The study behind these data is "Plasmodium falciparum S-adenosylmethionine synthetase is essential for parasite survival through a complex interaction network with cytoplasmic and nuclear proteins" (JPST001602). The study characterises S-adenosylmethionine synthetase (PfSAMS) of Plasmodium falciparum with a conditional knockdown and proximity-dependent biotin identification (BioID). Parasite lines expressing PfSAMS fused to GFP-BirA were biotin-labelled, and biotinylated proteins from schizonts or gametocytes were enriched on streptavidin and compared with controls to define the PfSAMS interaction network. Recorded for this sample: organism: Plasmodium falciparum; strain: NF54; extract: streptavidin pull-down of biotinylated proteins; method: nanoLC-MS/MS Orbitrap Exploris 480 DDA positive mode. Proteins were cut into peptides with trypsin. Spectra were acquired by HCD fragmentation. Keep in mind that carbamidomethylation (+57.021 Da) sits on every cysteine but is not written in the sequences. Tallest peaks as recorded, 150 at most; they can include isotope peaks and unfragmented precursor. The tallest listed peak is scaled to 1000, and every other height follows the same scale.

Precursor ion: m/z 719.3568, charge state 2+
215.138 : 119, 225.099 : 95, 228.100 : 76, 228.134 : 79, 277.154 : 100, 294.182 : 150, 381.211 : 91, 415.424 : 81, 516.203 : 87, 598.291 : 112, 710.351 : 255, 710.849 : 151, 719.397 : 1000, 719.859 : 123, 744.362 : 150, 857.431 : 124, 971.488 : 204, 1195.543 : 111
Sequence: ELSHNITDFSFK [99%]
Modified residues: none
Formula: C65H96N16O21
Theoretical neutral mass: 1436.6936 Da
Precursor error: +3.8 ppm
Intensity explained: 52%
Cleavages seen: 6 of 11
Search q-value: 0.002
Precursor neutral mass: 1436.699 Da
Residues the ladder does not order: E1-L2, S3-H4, T7-F9, F11-K12
Fragment ions:
- p-H2O++, 710.351
- y8, 971.488
- p-H2O++ isotope, 710.849
- y2, 294.182
- y6, 744.362
- y7, 857.431
- a2, 215.138
- y10++, 598.291
- y2-NH3, 277.154
- internal SH, 225.099
- y3, 381.211
- internal NI, 228.134